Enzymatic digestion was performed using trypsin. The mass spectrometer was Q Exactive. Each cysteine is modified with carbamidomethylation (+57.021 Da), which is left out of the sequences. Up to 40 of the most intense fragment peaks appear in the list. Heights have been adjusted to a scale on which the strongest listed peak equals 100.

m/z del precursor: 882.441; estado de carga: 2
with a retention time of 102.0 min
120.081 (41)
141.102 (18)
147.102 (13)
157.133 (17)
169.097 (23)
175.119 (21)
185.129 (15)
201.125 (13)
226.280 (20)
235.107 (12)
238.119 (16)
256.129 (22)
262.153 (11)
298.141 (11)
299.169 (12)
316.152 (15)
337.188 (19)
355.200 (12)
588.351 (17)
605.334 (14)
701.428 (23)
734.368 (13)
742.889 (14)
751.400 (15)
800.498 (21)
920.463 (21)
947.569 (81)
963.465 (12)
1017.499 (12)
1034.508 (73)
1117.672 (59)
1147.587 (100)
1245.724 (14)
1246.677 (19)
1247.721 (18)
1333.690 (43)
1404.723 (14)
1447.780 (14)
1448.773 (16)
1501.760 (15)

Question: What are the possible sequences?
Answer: DFPASVINSVETTLDR
Assignment confidence: confident, 99%
Other possibilities: nothing close

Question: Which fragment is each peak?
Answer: y1 +R (175.119), y5 (605.334), y6 +E (734.368), y8 +SV (920.463), y9 +N (1034.508), y10 +I (1147.587), y11 +V (1246.677), y12 +S (1333.690), y13 +A (1404.723), y14 +P (1501.760), y14++ (751.400), y9-NH3 (1017.499), y14-NH3++ (742.889), a2 (235.107), int(PA-CO) (141.102), int(PA) (169.097), int(PAS-H2O) (238.119), int(PAS) (256.129), int(SVE-H2O) (298.141), int(SVE) (316.152), imm. F (120.081)

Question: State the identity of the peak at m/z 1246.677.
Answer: Peak at m/z 1246.677, assigned y11: the last 11 residues (VINSVETTLDR), charge 1+.

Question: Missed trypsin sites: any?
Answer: No, none.

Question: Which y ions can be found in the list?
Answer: y1, y5, y6, y8, y9, y10, y11, y12, y13 and y14.